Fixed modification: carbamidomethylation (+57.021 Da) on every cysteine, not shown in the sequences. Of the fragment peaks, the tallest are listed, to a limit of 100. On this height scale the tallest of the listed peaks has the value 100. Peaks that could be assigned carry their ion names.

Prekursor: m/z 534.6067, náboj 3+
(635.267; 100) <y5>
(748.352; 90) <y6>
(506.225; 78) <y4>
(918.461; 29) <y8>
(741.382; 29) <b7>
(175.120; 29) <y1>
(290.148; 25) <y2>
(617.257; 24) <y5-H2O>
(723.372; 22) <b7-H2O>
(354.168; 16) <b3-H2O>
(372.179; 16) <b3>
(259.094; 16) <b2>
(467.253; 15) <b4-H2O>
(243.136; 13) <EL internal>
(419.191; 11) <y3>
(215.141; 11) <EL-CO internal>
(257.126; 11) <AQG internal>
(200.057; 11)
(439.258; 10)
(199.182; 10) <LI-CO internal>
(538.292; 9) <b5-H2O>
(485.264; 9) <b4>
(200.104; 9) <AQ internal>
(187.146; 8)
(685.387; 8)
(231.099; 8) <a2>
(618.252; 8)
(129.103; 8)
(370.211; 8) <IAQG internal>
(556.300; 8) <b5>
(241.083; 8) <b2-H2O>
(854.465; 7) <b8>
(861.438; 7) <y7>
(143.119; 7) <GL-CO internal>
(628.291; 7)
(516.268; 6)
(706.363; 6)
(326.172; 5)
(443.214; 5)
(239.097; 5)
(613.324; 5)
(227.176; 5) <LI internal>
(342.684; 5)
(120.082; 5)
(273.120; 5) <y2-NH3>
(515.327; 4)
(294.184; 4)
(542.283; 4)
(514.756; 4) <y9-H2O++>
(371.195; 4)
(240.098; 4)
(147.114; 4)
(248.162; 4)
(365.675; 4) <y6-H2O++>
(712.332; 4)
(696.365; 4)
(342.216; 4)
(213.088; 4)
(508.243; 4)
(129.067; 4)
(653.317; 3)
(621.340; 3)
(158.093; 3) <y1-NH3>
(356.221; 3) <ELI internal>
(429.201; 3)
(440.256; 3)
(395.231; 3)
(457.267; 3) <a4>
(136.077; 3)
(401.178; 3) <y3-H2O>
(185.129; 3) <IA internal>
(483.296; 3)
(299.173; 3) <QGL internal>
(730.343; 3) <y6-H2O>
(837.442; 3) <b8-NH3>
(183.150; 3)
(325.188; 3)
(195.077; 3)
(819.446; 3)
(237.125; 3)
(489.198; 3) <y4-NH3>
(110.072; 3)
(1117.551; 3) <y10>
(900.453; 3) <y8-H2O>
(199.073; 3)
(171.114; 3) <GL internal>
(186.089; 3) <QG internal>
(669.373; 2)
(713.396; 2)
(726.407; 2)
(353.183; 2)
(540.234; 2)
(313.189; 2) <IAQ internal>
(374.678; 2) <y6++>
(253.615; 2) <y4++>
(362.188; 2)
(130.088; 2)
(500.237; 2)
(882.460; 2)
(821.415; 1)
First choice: EELIAQGLLESEDR
P(correct): 0.99
Modifications: none
Intensity explained: 76%
Bonds covered: 12 of 13
Protein's organism: Homo sapiens
Measured neutral mass: 1600.798 Da
Order not shown by the fragments: none

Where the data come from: The sample was obtained from Homo sapiens. The protease here was trypsin. Peptides were fragmented with HCD.